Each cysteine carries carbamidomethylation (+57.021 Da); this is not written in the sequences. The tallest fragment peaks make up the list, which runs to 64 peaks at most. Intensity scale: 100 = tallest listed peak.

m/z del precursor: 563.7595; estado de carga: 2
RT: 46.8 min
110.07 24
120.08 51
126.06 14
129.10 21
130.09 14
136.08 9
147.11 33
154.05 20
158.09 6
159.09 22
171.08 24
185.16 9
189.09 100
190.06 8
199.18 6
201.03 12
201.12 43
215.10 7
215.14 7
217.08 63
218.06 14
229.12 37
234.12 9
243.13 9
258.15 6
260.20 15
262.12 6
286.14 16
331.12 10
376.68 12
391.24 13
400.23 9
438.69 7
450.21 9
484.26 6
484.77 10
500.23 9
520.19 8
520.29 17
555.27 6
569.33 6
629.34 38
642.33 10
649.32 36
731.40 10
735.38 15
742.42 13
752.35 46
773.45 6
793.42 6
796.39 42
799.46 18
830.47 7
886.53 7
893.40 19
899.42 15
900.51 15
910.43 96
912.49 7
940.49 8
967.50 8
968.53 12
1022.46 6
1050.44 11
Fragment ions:
| m/z | ion |
|---|---|
| 147.11 | y1 |
| 260.20 | y2 |
| 391.24 | y3 |
| 649.32 | y5 |
| 796.39 | y6 |
| 910.43 | y7 |
| 217.08 | b2 |
| 331.12 | b3 |
| 129.10 | y1-H2O |
| 130.09 | y1-NH3 |
| 893.40 | y7-NH3 |
| 189.09 | a2 |
| 234.12 | internal-NF-CO |
| 262.12 | internal-NF |
| 120.08 | F immonium |
Call: SENFEEMLK
Confidence: confident
PTMs: none
Intensity explained: 45%
Bond coverage: 6 of 8
Organism: Mus musculus
Measured neutral mass: 1125.504 Da
Order not shown by the fragments: S1-E2

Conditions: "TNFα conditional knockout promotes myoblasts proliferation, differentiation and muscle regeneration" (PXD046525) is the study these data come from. Source organism: Mus musculus. Recorded for this sample: material: primary myoblasts; genotype: floxed control (Tnf flox); time: 2 days differentiation; extract: cytoplasmic protein fraction. Protease used: trypsin. The peptide ions were fragmented by HCD; the mass spectrometer was Orbitrap Exploris 480.